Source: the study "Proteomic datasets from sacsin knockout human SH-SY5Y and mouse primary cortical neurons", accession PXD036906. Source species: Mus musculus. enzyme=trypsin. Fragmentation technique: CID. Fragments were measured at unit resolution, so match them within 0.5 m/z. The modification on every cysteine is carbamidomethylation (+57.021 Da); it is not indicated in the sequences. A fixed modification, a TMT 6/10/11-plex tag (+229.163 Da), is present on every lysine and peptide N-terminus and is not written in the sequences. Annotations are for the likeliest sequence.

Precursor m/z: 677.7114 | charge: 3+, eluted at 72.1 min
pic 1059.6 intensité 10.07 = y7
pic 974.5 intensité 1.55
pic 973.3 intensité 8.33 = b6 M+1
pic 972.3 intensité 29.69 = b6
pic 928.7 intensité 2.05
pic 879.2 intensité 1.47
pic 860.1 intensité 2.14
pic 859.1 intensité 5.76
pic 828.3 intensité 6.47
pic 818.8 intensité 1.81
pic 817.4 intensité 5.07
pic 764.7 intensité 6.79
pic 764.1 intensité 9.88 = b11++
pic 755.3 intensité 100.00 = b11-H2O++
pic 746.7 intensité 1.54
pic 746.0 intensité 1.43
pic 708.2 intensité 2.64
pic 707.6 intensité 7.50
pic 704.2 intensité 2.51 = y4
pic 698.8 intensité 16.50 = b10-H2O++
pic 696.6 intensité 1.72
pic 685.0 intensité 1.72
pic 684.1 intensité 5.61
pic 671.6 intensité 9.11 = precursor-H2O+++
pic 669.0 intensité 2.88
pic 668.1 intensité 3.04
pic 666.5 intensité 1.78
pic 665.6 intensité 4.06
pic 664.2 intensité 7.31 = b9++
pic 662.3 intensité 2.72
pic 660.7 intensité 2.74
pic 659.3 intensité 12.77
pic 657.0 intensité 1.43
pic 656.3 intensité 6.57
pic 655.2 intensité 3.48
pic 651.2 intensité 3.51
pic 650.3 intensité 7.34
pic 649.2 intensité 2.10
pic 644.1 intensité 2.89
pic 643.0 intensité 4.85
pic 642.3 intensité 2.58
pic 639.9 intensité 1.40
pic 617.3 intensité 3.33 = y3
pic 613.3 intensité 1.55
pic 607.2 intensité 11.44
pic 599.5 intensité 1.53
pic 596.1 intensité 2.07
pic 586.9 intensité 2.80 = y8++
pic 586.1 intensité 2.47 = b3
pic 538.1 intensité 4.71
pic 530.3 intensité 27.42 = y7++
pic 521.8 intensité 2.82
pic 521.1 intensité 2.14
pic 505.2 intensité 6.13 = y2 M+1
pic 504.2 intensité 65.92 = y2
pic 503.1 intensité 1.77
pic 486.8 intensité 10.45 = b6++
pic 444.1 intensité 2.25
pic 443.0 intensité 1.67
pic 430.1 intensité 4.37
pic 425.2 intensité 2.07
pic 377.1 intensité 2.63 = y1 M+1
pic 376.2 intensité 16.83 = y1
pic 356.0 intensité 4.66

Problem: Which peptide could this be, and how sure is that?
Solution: ENICLLPEESIQK (0.99)

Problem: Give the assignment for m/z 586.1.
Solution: mz=586.1; ion=b3; description=the first 3 residues (ENI), charge 1+